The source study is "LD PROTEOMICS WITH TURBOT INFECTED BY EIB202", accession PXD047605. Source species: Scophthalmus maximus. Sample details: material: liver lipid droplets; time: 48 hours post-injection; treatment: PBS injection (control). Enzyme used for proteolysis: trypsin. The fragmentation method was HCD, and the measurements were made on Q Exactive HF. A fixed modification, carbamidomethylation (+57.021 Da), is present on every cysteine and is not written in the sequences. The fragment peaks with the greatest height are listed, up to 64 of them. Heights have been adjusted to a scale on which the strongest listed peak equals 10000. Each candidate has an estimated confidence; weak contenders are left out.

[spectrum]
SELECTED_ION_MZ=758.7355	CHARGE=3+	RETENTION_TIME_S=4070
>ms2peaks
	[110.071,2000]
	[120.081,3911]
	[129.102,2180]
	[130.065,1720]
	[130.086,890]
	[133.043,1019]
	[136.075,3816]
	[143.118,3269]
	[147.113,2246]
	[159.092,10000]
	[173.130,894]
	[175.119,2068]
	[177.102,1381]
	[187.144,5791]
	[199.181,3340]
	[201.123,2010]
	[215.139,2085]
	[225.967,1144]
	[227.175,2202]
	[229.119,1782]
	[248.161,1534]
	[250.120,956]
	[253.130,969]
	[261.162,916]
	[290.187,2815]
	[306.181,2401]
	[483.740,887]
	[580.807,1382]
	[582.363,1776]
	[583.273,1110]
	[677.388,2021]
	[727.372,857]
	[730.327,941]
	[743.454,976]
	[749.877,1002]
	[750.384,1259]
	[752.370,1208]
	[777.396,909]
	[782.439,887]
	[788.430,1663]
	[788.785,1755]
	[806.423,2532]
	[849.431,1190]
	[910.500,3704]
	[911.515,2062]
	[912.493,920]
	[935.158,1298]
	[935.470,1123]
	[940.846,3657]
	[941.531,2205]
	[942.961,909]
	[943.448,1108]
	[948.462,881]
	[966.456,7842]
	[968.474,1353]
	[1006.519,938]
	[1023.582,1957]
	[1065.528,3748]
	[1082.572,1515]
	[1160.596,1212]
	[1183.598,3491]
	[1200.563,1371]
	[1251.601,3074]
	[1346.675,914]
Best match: LIQQVAQEIWVCESQTITK [firm]
Chemical formula: C100H164N26O32S
Explained intensity: 40%
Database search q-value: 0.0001
Precursor neutral mass: 2273.185 Da
Residues whose order the peaks leave open: Q3-V5, A6-E8, S14-I17
Matched peaks: 159.092 imm. W, 966.456 y8, 1065.528 y9, 910.500 b8, 199.181 a2, 1251.601 y10, 806.423 y7, 147.113 y1, 227.175 b2, 129.102 y1-H2O, 677.388 y6, 1023.582 b9, 582.363 b5, 248.161 y2, 133.043 imm. C(cam), 1346.675 y11-H2O, 130.086 y1-NH3, 483.740 y8 2+